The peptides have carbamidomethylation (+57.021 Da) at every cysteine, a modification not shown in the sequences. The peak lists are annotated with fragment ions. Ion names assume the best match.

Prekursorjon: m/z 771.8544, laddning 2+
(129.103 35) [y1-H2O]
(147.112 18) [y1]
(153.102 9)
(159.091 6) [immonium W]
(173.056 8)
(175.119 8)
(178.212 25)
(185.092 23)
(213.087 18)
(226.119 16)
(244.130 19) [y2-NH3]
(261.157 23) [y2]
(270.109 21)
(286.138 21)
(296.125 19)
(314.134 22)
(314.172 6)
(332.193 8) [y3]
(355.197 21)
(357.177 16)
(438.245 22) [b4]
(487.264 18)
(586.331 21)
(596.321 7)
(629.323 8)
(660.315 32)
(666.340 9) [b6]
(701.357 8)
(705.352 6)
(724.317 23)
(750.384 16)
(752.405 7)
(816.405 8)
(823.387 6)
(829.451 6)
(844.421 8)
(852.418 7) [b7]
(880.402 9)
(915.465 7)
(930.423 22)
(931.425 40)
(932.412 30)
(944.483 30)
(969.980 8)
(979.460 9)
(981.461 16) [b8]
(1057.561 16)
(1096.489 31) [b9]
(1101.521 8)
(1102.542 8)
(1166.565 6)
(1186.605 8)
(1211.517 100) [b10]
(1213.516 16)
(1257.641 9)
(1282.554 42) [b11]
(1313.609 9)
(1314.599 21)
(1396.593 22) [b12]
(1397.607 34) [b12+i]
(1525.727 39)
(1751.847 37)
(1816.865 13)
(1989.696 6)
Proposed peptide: [Gln->pyro-Glu]-QGIRPMWEDDANK
Confidence: 99%
Close rivals: none in contention
PTMs: cyclisation to pyroglutamate on the N-terminus | Calculated monoisotopic mass: 1541.6933 Da | Precursor mass error: +0.6 ppm | Explained intensity: 34% | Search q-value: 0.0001 | Measured neutral mass: 1541.694 Da

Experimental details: The study's record names Spodoptera frugiperda and Trichoplusia ni. Sample conditions: strain: High Five; material: cells; extract: tryptic peptides, high pH reversed-phase prefractionated; method: MaxQuant Andromeda peak list, HCD FTMS. Digestion was done with trypsin. Where isotope peaks gave a fragment's charge, it was converted to its singly charged m/z.